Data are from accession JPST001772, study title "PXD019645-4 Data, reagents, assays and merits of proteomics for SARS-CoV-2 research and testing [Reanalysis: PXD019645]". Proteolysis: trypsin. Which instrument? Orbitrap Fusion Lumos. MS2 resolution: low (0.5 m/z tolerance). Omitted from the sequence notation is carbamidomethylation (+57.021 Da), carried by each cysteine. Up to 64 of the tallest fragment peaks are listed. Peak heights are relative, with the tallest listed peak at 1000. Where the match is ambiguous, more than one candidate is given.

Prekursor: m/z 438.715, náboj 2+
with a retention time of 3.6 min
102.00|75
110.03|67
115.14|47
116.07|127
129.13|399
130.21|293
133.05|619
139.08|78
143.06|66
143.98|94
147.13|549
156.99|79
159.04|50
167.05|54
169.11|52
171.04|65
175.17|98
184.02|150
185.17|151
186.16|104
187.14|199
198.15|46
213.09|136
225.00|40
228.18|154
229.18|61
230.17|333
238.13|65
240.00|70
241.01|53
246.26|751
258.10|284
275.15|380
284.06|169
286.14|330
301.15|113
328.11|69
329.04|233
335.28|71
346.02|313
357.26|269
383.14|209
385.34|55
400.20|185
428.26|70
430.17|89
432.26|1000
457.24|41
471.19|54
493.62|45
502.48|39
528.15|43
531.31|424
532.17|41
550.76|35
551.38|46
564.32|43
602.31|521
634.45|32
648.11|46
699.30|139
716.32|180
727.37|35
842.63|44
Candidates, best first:
#1 CNAVGEVK (high)
Calculated mass: 875.4171 Da
Matched intensity: 59%
Stretches of unproven order: G5-E6
Fragment ions: y1-H2O 129.13 | a1 133.05 | y1 147.13 | y2-H2O 228.18 | y2 246.26 | b2-NH3 258.10 | b2 275.15 | b3-H2O 328.11 | b3-NH3 329.04 | b3 346.02 | y3-H2O 357.26 | b4-NH3 428.26 | y4 432.26 | y5 531.31 | y5 iso1 532.17 | y6 602.31 | y7-NH3 699.30 | y7 716.32